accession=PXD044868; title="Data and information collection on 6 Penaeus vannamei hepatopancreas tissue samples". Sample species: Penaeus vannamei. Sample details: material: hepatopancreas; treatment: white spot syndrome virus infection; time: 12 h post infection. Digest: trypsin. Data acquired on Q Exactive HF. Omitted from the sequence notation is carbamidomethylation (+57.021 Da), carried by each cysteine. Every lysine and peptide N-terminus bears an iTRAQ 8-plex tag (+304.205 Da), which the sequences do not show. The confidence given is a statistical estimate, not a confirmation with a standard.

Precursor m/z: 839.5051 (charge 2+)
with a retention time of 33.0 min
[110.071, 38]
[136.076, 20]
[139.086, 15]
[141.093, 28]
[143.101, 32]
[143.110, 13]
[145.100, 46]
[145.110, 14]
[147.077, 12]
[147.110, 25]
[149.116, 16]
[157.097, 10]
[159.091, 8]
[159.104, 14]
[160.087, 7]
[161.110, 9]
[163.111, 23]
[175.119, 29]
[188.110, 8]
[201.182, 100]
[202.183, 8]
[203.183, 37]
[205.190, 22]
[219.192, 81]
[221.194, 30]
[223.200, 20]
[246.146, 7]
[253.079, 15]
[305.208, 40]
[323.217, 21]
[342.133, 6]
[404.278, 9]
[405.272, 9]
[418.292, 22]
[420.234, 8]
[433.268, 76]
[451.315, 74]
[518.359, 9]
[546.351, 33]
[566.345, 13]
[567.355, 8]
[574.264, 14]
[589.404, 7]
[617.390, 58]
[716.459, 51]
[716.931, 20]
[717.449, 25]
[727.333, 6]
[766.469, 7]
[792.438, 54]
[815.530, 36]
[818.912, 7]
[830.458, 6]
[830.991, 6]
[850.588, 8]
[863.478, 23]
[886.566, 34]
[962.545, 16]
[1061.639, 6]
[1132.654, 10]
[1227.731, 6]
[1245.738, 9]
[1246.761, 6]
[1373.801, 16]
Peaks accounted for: 451.315 is y1 +K, 566.345 is y2 +D, 792.438 is y4 +PE, 863.478 is y5 +A, 962.545 is y6 +V, 1132.654 is y8 +AV, 1245.738 is y9 +L, 433.268 is b1 +Q, 546.351 is b2 +L, 617.390 is b3 +A, 716.459 is b4 +V, 815.530 is b5 +V, 886.566 is b6 +A, 1227.731 is y9-H2O, 405.272 is a1, 518.359 is a2, 589.404 is a3, 830.991 is precursor-NH3²⁺
Suggested sequence: QLAVVAPEDK, 0.99
Mods: only the fixed ones
Chemical formula: C61[13C]14H128N18[15N]2O22
Mass error: +2.0 ppm
Explained intensity: 36%
Bond coverage: 8 of 9
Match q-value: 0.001
Precursor neutral mass: 1676.996 Da